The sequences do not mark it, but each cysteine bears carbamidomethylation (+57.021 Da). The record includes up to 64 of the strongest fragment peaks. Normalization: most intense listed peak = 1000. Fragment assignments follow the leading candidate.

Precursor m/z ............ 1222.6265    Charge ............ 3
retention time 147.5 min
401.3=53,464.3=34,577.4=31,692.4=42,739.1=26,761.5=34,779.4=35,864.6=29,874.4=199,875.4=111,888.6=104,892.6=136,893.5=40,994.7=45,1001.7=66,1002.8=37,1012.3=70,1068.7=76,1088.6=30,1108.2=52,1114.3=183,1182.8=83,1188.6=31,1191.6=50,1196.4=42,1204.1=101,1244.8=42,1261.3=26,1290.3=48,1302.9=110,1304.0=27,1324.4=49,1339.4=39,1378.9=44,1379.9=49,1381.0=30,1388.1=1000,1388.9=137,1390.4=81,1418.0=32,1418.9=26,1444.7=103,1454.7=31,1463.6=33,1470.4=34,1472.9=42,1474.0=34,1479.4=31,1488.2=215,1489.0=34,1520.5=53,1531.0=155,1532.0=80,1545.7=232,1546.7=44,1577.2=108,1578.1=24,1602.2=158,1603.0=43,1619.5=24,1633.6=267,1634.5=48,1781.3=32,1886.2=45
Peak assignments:
- 401.3: y3 +PER
- 888.6: y7
- 1001.7: y8 +L
- 1302.9: y11 +TSL
- 1418.0: y12 +D
- 1531.0: y13 +L
- 1204.1: y20^2
- 1261.3: y21^2 +D
- 1339.4: y23^2 +VG
- 1388.1: y24^2 +P
- 1444.7: y25^2 +I
- 1488.2: y26^2 +S
- 1545.7: y27^2 +D
- 1602.2: y28^2 +L
- 1114.3: y29^3 +H
- 464.3: b3 +YYH
- 577.4: b4 +L
- 692.4: b5 +D
- 779.4: b6 +S
- 892.6: b7 +I
- 1088.6: b9 +PV
- 1012.3: b17^2
- 1068.7: b18^2 +I
- 1182.8: b20^2 +LD
- 1520.5: b26^2
- 1577.2: b27^2 +I
- 1633.6: b28^2 +I
- 1378.9: y24-H2O^2
- 761.5: b6-H2O
- 874.4: b7-H2O
- 1324.4: b23-H2O^2
- 875.4: b7-H2O iso1
- 893.5: b7 iso1
- 1002.8: y8 iso1
- 1304.0: y11 iso1
- 1418.9: y12 iso1
- 1532.0: y13 iso1
Call: YYHLDSIPVGDFSLYDHILDTSLLFNIIPER
Reliability: confident
Modifications: none | Chemical formula: C172H253N39O50 | Bonds covered: 19 of 30 | Protein's organism: Staphylococcus aureus

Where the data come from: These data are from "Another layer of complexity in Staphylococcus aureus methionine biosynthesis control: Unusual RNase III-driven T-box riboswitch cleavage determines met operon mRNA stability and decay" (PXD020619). The sample was taken from Staphylococcus aureus subsp. aureus str. Newman. Peptides were generated by digestion with trypsin. The technique used to fragment the peptides was CID. Fragments were measured at unit resolution, so match them within 0.5 m/z.